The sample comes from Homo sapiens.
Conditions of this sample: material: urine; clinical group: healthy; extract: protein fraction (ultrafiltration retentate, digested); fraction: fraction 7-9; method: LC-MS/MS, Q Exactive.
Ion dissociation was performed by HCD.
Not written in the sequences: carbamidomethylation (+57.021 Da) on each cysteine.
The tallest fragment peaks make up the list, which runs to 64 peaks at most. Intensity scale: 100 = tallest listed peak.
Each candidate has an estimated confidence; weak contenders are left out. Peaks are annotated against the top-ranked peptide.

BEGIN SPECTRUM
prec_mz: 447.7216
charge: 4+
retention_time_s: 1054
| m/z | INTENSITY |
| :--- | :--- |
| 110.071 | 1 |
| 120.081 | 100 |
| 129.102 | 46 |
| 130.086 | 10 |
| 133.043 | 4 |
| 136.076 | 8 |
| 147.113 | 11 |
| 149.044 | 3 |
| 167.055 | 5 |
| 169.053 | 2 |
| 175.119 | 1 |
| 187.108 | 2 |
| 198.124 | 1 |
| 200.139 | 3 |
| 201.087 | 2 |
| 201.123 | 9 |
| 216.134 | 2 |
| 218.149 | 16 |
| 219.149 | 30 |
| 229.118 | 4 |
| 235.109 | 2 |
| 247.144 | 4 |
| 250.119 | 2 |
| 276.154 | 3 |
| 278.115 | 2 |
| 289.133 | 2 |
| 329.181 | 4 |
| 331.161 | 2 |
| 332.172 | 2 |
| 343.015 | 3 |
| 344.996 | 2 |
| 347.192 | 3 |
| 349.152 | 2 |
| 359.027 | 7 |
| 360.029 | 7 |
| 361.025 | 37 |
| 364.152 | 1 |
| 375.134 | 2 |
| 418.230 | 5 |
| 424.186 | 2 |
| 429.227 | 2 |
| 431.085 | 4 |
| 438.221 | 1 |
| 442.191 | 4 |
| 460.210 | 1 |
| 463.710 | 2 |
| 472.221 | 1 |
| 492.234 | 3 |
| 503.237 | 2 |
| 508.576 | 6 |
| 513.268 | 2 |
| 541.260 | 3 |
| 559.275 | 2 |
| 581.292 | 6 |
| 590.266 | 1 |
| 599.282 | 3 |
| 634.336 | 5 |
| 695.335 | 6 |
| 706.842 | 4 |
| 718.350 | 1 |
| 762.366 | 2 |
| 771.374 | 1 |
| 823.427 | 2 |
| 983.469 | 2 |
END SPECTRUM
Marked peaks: 147.113 (y1), 218.149 (y2), 347.192 (y3), 418.230 (y4), 581.292 (y5), 695.335 (y6), 823.427 (y7), 492.234 (y8^2+), 599.282 (y10^2+), 706.842 (y12^2+), 247.144 (b2), 129.102 (y1-H2O), 130.086 (y1-NH3), 200.139 (y2-H2O), 201.123 (y2-NH3), 329.181 (y3-H2O), 762.366 (y13-H2O^2+), 219.149 (a2), 198.124 (internal SK-H2O), 201.087 (internal AE), 216.134 (internal SK), 229.118 (internal VE), 235.109 (internal YA), 250.119 (internal NY-CO), 278.115 (internal NY), 289.133 (internal CK), 331.161 (internal SKD), 349.152 (internal NYA), 364.152 (internal YAE), 375.134 (internal DVC), 120.081 (imm(F)), 133.043 (imm(C(cam))), 136.076 (imm(Y))
Assignment: FVESKDVCKNYAEAK, almost certain, 99%
PTMs: only the fixed ones; Precursor mass error: +0.7 ppm; Intensity explained: 72%; Backbone bonds with an ion: 11 of 14; Protein match: Albumin (ALB, P02768); Precursor neutral mass: 1786.857 Da